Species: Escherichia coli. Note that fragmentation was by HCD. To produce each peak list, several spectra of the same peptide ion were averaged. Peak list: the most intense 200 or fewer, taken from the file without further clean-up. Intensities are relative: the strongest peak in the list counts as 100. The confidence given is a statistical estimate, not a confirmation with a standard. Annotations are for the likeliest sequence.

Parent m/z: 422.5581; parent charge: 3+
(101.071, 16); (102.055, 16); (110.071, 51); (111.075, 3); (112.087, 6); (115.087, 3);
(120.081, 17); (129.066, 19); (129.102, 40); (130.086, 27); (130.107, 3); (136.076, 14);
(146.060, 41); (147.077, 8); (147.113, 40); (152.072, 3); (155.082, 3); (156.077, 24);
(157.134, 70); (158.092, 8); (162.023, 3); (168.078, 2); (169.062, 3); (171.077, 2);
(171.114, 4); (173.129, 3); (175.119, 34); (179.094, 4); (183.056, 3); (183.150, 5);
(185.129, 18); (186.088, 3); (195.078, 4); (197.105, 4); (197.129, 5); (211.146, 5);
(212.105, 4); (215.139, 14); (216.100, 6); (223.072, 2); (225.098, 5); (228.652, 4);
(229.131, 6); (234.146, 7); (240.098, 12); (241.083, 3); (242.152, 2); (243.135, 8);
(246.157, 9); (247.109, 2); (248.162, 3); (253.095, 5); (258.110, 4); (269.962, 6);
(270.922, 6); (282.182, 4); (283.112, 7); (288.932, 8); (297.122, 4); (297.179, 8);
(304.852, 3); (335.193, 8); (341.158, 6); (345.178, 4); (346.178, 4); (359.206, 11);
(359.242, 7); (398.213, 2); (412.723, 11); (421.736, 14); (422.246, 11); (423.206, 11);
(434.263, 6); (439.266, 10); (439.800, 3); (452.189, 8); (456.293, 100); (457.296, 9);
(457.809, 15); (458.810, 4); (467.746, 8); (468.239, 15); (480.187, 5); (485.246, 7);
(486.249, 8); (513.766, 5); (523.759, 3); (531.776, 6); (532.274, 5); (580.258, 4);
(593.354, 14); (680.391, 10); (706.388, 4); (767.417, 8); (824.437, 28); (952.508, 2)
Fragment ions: 101.071 = Q immonium, 102.055 = E immonium, 110.071 = H immonium, 111.075 = H immonium isotope, 112.087 = R-NH3 immonium, 157.134 = a2, 158.092 = y1-NH3, 175.119 = y1, 183.150 = int. PL-CO, 185.129 = b2, 186.088 = int. QG, 197.105 = int. SH-CO, 211.146 = int. PL, 215.139 = int. LE-CO, 225.098 = int. SH, 228.652 = y4++, 229.131 = y2-NH3, 240.098 = int. EQ-H2O, 243.135 = int. LE, 246.157 = y2, 258.110 = int. EQ, 282.182 = int. PLA, 297.179 = y5++, 359.242 = y3, 412.723 = y8++, 439.266 = y4-NH3, 456.293 = y4, 457.296 = y4 isotope, 467.746 = y9-H2O++, 468.239 = y9-NH3++, 593.354 = y5, 680.391 = y6, 767.417 = y7, 824.437 = y8, 952.508 = y9
Potential peptides: {"ALEQGSSHPLAR": 0.99}
Molecular formula: C53H88N18O18
Monoisotopic mass: 1264.6524 Da
Bond coverage: 10 of 11
Species: Escherichia coli